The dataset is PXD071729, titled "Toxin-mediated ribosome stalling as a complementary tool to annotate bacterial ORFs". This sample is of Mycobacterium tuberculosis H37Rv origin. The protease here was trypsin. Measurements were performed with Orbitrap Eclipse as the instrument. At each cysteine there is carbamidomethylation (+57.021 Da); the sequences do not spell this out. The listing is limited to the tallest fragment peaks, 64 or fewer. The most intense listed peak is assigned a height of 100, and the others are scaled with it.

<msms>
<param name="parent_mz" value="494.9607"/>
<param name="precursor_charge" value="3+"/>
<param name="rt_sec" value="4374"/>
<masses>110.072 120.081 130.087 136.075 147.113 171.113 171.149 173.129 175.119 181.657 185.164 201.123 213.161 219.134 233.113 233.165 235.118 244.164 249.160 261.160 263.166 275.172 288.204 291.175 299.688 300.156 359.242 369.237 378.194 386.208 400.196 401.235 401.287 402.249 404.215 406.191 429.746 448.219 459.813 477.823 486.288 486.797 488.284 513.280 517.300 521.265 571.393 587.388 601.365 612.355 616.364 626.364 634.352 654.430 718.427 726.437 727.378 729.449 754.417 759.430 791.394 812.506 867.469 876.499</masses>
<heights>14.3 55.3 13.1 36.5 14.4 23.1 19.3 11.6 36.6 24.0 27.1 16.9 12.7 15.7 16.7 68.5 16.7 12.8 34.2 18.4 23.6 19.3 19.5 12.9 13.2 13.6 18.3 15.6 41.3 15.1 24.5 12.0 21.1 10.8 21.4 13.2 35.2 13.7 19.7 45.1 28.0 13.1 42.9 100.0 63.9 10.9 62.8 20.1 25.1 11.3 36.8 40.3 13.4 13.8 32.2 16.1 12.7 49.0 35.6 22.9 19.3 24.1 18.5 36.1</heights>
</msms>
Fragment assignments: 147.11 [y1] | 275.17 [y3] | 404.22 [y4] | 517.30 [y5] | 616.36 [y6] | 729.45 [y7] | 513.28 [b4] | 626.36 [b5] | 754.42 [b6] | 130.09 [y1-NH3] | 201.12 [y2-NH3] | 386.21 [y4-H2O] | 120.08 [b2-NH3++] | 300.16 [int IEG]
Best match: VREQLQLVIEGAK (99%)
Modified residues: none
Molecular formula: C65H115N19O20
Calculated monoisotopic mass: 1481.8566 Da
Intensity explained: 30%
Cleavages seen: 8 of 12
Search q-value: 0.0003
Protein: Holliday junction branch migration complex subunit RuvB (ruvB, P9WGW1)
Taxon: Mycobacterium tuberculosis
Neutral mass: 1481.860 Da
Probably mixed in: RNELVDGTIEAIR [z=3] - 175.12 [y1] | 288.20 [y2] | 359.24 [y3] | 400.20 [b3] | 488.28 [y4] | 601.37 [y5] | 727.38 [b6]